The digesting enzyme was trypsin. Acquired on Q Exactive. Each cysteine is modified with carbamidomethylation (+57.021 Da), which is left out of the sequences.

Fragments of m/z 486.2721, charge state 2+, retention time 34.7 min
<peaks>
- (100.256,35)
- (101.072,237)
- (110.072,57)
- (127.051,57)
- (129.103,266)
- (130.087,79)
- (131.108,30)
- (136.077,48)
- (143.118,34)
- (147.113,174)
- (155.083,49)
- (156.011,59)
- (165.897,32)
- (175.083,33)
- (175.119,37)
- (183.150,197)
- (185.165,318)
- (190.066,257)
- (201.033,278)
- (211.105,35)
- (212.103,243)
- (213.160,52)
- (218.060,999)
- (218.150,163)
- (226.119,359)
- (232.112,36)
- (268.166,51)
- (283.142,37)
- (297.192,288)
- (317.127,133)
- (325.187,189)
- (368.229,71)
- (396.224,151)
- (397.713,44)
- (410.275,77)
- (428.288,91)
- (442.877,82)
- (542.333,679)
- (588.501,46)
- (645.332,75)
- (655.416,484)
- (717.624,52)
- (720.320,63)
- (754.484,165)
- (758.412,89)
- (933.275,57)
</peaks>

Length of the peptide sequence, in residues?
The peptide has 10 residues.

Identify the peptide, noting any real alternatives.
GCVIGGPIAK (confident)

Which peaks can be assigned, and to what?
y1-H2O (129.103); y1-NH3 (130.087); y1 (147.113); int(GP) (155.083); int(VI-CO) (185.165); a2 (190.066); int(GGP) (212.103); int(VI) (213.160); b2 (218.060); y2 (218.150); int(GPI) (268.166); b3 (317.127); int(IGGP) (325.187); y4-H2O (410.275); y4 (428.288); y6 (542.333); y7 (655.416); y8 (754.484)

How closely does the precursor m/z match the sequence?
m/z (calc) = 486.2708; error = +2.7 ppm.

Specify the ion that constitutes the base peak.
Identity of m/z 218.060: b2 - the first 2 residues (GC), charge 1+.